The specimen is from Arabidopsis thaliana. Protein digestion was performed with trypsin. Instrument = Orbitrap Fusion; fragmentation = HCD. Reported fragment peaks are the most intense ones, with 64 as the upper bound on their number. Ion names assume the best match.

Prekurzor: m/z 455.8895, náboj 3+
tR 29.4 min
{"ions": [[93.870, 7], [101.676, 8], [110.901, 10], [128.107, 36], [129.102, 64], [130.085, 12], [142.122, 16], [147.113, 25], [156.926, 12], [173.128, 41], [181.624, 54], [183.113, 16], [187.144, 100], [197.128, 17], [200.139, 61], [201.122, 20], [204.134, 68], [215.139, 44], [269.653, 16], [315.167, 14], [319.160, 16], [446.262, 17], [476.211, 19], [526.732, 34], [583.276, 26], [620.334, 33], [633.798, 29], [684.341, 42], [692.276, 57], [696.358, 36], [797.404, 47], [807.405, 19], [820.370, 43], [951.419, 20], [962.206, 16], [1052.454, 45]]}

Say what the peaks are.
y1 (147.113) | y2 (204.134) | y3 (319.160) | y6 (692.276) | y7 (820.370) | y8 (951.419) | y8++ (476.211) | y9 (1052.454) | y9++ (526.732) | y10++ (583.276) | y11++ (633.798) | b2 (201.122) | y1-H2O (129.102) | y1-NH3 (130.085) | b2-H2O (183.113) | a2 (173.128) | internal-TL-CO (187.144) | internal-TL-H2O (197.128) | internal-TL (215.139)

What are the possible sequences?
1. VTLTMKEEDDGK, very high, 99%

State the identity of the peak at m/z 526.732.
m/z 526.732, ion y9++, the last 9 residues (TMKEEDDGK), charge 2+.

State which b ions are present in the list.
b2.